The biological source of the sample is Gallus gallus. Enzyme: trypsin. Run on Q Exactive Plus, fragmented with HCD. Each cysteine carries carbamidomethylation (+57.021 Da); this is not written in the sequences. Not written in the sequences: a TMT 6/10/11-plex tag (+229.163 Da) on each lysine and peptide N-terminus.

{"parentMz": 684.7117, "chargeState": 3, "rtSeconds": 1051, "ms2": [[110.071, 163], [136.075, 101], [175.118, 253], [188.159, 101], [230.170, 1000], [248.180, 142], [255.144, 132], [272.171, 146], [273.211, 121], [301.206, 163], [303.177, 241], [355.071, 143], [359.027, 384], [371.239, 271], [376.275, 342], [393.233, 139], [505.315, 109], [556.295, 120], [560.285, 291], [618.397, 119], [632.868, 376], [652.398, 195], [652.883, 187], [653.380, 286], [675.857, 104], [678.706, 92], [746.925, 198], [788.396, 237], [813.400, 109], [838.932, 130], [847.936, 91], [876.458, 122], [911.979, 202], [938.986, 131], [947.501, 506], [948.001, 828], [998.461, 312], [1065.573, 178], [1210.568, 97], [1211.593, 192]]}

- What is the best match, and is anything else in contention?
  {"AGSDIDCEKLEK": 0.99}

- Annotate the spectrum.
  230.17,tag ion
273.21,a1
301.21,b1
376.28,y1
505.32,y2
560.29,b4
618.40,y3
632.87,y6(2+)
678.71,precursor-H2O(3+)
746.93,y8(2+)
788.40,b6
838.93,b11(2+)
876.46,y11(2+)